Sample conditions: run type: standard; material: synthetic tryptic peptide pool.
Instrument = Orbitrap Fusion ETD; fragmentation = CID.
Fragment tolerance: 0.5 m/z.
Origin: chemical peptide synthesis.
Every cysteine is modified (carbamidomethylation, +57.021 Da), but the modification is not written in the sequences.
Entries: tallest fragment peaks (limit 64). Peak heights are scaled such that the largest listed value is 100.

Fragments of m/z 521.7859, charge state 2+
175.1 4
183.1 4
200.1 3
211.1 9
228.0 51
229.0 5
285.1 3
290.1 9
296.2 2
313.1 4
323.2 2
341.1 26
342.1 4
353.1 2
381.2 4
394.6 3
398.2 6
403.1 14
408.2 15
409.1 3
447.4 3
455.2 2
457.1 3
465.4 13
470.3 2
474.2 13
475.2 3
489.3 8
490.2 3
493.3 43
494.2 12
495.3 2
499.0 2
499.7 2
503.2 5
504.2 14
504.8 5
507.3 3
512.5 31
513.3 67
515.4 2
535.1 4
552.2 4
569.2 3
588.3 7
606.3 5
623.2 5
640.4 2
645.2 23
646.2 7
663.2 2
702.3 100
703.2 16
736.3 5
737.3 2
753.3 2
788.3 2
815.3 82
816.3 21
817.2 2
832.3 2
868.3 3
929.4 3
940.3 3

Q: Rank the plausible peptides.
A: LNLGGNALDR (prob. 99%)

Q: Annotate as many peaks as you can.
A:
| m/z | ion |
|---|---|
| 702.3 | y7 |
| 815.3 | y8 |
| 228.0 | b2 |
| 512.5 | p-18^2+ |
| 341.1 | b3 |
| 645.2 | y6 |
| 816.3 | y8 isotope |
| 703.2 | y7 isotope |
| 408.2 | y8^2+ |
| 403.1 | y3 |
| 465.4 | y9^2+ |
| 474.2 | y4 |
| 290.1 | y2 |
| 211.1 | b2-17 |
| 588.3 | y5 |
| 646.2 | y6 isotope |
| 398.2 | b4 |
| 623.2 | b7-17 |
| 736.3 | b8-17 |
| 552.2 | b6-17 |
| 381.2 | b4-17 |
| 313.1 | a3 |
| 175.1 | y1 |
| 868.3 | b9 |
| 457.1 | y4-17 |
| 929.4 | y9 |
| 475.2 | y4 isotope |
| 569.2 | b6 |
| 200.1 | a2 |
| 753.3 | b8 |
| 455.2 | b5 |
| 737.3 | b8-17 isotope |
| 640.4 | b7 |

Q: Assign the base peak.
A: The peak at m/z 702.3 belongs to y7, i.e. the last 7 residues (GGNALDR), charge 1+.

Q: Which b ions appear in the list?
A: b2, b3, b4, b5, b6, b7, b8 and b9.